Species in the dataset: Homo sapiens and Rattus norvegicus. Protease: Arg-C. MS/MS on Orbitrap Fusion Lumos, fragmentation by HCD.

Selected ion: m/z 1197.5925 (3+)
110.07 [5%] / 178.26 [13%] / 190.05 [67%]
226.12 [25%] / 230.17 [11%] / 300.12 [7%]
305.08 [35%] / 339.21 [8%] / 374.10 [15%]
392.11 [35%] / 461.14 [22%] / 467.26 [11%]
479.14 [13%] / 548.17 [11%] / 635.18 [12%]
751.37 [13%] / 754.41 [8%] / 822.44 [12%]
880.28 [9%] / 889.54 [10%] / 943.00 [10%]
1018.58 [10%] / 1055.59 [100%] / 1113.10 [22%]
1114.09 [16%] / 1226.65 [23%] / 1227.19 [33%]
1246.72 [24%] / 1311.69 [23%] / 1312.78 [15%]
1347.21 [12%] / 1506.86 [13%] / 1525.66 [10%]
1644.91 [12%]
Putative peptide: [Acetyl]-M[Oxidation]DSSSSSSAAGLGAVDPQLQHFIEVETQK[TMT6plex]QR [90%]
Intensity explained: 73% | Cleavages seen: 13 of 30 | Organism: Homo sapiens
What each peak is:
* 110.07 = imm H
* 190.05 = b1
* 226.12 = internal PQ
* 230.17 = tag ion
* 305.08 = b2
* 374.10 = b3-H2O
* 392.11 = b3
* 461.14 = b4-H2O
* 479.14 = b4
* 548.17 = b5-H2O
* 880.28 = b9-H2O
* 889.54 = y5
* 1018.58 = y6
* 1055.59 = y15^2+
* 1113.10 = y16^2+
* 1226.65 = y19^2+
* 1246.72 = y8
* 1311.69 = y21^2+
* 1347.21 = y22^2+
* 1506.86 = y10